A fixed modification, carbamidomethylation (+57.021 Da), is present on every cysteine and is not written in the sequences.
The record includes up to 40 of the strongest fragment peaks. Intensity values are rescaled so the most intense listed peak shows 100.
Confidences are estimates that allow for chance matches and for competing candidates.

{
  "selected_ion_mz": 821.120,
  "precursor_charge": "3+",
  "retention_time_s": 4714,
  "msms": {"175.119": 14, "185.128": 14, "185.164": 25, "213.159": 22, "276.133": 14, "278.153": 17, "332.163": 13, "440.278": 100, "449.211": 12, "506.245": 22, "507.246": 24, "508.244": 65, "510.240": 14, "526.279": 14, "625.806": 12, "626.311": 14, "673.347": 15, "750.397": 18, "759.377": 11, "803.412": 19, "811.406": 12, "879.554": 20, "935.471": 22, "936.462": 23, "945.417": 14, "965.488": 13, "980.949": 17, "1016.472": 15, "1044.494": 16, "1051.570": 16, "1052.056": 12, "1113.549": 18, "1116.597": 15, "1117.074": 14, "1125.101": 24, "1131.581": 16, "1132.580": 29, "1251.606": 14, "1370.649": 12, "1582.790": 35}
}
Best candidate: IVFMTTNYIDRLDPALIRPGR (60%)
Ion assignments: 175.119 [y1], 879.554 [y8], 440.278 [y8++], 1051.570 [y18++], 1125.101 [y19++], 750.397 [y19+++], 213.159 [b2], 1582.790 [b13], 1116.597 [y19-NH3++], 185.164 [a2]

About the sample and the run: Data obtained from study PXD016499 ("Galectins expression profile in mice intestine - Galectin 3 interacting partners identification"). This sample is of Mus musculus origin. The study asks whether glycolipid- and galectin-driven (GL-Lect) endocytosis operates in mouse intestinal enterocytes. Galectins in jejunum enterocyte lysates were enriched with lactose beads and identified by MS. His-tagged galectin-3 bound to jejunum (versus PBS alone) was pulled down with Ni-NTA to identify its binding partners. Jejunum enterocyte lysates (Triton X-100/NP40); lactose-agarose pull-down with on-bead trypsin/LysC digestion, or Gal3-His Ni-NTA pull-down, SDS-PAGE band, in-gel digestion, StageTip desalting; nanoLC-MS/MS on Q Exactive HF-X or Orbitrap Fusion. The enzyme used for digestion was trypsin. Spectra were acquired by HCD fragmentation.